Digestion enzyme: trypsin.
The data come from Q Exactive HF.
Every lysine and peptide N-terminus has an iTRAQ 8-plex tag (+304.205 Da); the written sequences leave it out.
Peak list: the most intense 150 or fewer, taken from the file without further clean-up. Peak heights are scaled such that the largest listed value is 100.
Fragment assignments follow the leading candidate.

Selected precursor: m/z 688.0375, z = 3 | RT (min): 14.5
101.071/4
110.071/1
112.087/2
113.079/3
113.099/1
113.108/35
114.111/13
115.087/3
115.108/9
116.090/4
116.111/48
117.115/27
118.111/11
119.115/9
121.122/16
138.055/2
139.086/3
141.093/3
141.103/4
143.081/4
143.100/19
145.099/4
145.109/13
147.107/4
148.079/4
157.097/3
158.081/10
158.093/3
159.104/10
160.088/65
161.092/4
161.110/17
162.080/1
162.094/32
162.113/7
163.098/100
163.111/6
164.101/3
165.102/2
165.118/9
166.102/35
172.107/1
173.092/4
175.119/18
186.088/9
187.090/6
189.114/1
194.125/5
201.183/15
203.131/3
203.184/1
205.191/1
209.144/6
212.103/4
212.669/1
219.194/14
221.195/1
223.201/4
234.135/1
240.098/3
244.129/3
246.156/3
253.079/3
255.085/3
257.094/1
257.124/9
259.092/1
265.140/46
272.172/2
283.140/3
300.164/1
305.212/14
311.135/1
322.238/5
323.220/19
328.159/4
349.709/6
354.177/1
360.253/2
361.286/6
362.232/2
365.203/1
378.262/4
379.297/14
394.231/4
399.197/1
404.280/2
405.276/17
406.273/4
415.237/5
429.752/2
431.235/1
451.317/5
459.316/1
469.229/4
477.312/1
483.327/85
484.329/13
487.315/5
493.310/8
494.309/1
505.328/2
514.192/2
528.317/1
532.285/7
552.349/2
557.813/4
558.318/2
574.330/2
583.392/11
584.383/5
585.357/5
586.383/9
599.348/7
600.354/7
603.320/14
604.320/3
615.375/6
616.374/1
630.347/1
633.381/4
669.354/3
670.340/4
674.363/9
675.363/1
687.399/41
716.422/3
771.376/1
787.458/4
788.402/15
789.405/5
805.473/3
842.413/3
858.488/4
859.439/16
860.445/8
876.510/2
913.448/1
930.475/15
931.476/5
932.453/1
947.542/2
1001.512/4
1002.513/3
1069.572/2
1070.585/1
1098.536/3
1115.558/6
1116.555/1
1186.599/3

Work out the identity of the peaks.
175.119 = y1, 246.156 = y2, 431.235 = y4, 532.285 = y5, 603.320 = y6, 674.363 = y7, 788.402 = y8, 859.439 = y9, 930.475 = y10, 1001.512 = y11, 1115.558 = y12, 1186.599 = y13, 505.328 = b2, 633.381 = b3, 805.473 = b5, 876.510 = b6, 947.542 = b7, 158.093 = y1-NH3, 300.164 = y3-NH3, 771.376 = y8-NH3, 842.413 = y9-NH3, 913.448 = y10-NH3, 1098.536 = y12-NH3, 487.315 = b2-H2O, 615.375 = b3-H2O, 716.422 = b4-H2O, 787.458 = b5-H2O, 378.262 = a1, 101.071 = imm(Q), 112.087 = imm(R-NH3), 305.212 = whole tag, 113.108 = reporter, 114.111 = reporter, 115.108 = reporter, 116.111 = reporter, 117.115 = reporter, 118.111 = reporter, 119.115 = reporter, 121.122 = reporter, 604.320 = y6 iso1, 616.374 = b3-H2O iso1, 675.363 = y7 iso1, 789.405 = y8 iso1, 860.445 = y9 iso1, 931.476 = y10 iso1, 1002.513 = y11 iso1, 1116.555 = y12 iso1

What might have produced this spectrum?
TVQTAAANAAANAATNAAR
ID confidence: 0.98

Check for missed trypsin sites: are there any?
No missed sites.